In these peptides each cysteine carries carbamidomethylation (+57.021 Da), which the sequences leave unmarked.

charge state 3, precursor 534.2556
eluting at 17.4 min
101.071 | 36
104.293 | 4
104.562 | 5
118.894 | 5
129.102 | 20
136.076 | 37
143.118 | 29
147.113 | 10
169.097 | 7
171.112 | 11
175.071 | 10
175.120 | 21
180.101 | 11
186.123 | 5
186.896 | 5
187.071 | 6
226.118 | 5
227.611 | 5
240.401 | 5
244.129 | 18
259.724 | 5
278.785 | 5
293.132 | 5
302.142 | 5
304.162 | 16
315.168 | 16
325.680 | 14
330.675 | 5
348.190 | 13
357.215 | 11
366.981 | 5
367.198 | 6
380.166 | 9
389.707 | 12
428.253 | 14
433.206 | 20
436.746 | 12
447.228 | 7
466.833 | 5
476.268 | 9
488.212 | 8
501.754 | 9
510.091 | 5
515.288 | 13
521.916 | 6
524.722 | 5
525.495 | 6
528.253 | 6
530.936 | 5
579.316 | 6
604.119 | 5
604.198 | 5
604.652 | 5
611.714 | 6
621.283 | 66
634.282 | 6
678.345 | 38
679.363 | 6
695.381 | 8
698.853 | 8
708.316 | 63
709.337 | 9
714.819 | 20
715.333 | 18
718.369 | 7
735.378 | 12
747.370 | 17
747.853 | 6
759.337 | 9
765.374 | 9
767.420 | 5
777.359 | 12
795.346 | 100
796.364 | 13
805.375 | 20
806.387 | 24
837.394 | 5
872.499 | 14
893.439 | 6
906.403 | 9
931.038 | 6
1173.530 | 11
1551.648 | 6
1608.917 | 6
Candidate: AN(deam)KISYQSSSTEER [99%]
Modified residues: deamidation on N2 | Formula: C65H105N19O28 | Calculated mass: 1599.7376 Da | Mass error: +4.6 ppm | Explained intensity: 48% | Protein: Semenogelin-1 (SEMG1, P04279) | Residues whose order the peaks leave open: A1-N2, S10-T11
Assigned peaks:
| m/z | ion |
|---|---|
| 795.346 | y7+ |
| 621.283 | y5+ |
| 708.316 | y6+ |
| 678.345 | b6+ |
| 136.076 | imm(Y) |
| 101.071 | imm(Q) |
| 175.120 | y1+ |
| 433.206 | y3+ |
| 244.129 | internal N(deam)K |
| 304.162 | y2+ |
| 315.168 | b3+ |
| 428.253 | b4+ |
| 515.288 | b5+ |
| 357.215 | internal N(deam)KI |
| 175.071 | internal SS |
| 447.228 | b8++ |
| 893.439 | b8+ |
| 528.253 | precursor-H2O+++ |
| 187.071 | b2+ |
| 330.675 | b6-H2O++ |
| 302.142 | y5-H2O++ |

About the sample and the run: The sample is from Homo sapiens. The sample was digested using trypsin. Acquired with HCD fragmentation.